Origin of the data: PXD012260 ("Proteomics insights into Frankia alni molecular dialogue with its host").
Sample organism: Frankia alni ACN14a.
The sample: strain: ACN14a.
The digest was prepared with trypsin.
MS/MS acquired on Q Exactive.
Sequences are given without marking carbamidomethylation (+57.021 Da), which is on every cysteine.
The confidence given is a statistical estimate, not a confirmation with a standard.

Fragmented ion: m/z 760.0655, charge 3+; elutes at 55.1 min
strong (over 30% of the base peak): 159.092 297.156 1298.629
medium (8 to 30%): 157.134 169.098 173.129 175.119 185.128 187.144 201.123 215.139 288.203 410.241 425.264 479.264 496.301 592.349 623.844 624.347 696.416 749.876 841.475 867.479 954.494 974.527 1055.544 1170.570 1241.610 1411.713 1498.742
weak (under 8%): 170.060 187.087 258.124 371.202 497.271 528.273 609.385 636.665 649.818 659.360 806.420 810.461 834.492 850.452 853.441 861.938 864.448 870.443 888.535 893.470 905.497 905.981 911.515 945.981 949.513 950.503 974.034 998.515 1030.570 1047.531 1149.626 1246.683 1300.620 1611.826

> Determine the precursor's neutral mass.
The value is 2277.175 Da, the product of (m/z − 1.00728) and 3.

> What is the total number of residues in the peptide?
Number of residues: 22.

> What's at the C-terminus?
Arginine, R.

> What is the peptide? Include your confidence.
IAWPAQLSIGADGMGNSLAHIR
Match confidence: 99%
Competing matches: -

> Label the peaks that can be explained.
157.134 = a2 | 159.092 = immonium W | 169.098 = int PA | 173.129 = int LS-CO | 175.119 = y1 | 185.128 = b2 | 201.123 = int LS | 258.124 = int AW | 288.203 = y2 | 297.156 = int PAQ | 410.241 = int PAQL | 425.264 = y3 | 496.301 = y4 | 497.271 = int PAQLS | 528.273 = y10 2+ | 609.385 = y5 | 636.665 = y19 3+ | 649.818 = y13 2+ | 696.416 = y6 | 749.876 = y15 2+ | 806.420 = y16 2+ | 810.461 = y7 | 850.452 = b8-NH3 | 861.938 = y17-NH3 2+ | 867.479 = b8 | 870.443 = y17 2+ | 945.981 = y19-NH3 2+ | 954.494 = y19 2+ | 998.515 = y9 | 1047.531 = y20 2+ | 1055.544 = y10 | 1170.570 = y11 | 1241.610 = y12 | 1298.629 = y13 | 1411.713 = b14 | 1498.742 = y15 | 1611.826 = y16